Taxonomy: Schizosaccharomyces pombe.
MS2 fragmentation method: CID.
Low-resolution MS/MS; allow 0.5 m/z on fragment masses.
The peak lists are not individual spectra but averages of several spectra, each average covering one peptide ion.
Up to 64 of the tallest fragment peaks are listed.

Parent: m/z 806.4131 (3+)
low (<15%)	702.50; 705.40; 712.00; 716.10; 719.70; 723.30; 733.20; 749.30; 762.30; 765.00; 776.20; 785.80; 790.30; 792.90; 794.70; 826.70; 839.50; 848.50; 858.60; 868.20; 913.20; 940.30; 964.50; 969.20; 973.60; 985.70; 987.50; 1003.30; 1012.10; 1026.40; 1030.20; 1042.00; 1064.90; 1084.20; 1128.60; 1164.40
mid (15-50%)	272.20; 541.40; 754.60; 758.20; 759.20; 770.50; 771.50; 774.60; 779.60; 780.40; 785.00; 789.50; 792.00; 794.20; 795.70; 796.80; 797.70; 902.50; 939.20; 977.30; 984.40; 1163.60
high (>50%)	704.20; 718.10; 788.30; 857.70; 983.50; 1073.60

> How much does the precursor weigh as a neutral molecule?
2416.217 Da, from (m/z − 1.00728) × 3.

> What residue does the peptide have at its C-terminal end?
R, that is, arginine.

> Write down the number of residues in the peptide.
22 residues in total.

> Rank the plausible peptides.
SYDVQFSRPPPGALVVYPGDPR (0.99)

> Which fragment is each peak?
272.20 → y2
704.20 → y6
718.10 → y14++
723.30 → b6-NH3 or y20+++
758.20 → b14++
839.50 → y16++
848.50 → b16-H2O++
857.70 → b16++
902.50 → y8
913.20 → y17++
939.20 → b17++
977.30 → y18++
983.50 → b8
984.40 → b8 isotope
987.50 → b18++
1073.60 → b20++
1084.20 → y20++

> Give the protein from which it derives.
Proline/serine-rich protein C17A5.10 (SPAC17A5.10, O13772), residues 168 to 189.

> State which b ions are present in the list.
b8, b14, b16, b17, b18 and b20.

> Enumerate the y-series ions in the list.
y2, y6, y8, y14, y16, y17, y18 and y20.